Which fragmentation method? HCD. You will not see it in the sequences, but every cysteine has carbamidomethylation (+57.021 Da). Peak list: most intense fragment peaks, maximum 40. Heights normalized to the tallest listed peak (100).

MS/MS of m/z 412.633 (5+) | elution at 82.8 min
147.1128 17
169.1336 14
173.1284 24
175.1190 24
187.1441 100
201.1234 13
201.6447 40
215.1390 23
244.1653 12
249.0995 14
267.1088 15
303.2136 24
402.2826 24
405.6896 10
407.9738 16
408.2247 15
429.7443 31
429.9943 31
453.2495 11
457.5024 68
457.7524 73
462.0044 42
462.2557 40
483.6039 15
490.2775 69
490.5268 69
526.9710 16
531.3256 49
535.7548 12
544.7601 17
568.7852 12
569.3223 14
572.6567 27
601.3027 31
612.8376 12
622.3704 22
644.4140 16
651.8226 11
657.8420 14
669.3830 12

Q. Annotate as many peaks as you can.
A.
175.1190 y1
303.2136 y2
402.2826 y3
201.6447 y3²⁺
531.3256 y4
644.4140 y5
569.3223 y9²⁺
612.8376 y10²⁺
669.3830 y11²⁺
526.9710 y13³⁺
572.6567 y14³⁺
215.1390 b2
651.8226 b11²⁺
187.1441 a2

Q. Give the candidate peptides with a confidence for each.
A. {"TLEHLQLSHDQLLEVKR": "99%"}

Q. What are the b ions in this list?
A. b2 and b11.